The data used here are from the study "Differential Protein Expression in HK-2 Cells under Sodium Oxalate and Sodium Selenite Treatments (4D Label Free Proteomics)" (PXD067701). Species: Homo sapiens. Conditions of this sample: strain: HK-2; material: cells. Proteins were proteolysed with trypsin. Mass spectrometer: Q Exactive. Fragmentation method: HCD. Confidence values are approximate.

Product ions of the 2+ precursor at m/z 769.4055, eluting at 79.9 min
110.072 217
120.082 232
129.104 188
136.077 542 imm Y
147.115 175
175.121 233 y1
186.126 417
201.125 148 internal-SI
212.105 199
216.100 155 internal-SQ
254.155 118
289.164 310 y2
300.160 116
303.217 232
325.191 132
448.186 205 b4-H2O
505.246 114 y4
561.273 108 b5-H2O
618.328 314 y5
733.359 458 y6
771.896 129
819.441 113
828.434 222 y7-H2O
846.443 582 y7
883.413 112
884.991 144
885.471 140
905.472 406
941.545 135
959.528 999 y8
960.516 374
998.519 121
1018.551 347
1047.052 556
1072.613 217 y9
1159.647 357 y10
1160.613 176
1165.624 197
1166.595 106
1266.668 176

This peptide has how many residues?
13 residues long.

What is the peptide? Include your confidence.
YSQSILLDLTDNR
Assignment confidence: 99%
Lower-ranked matches: none close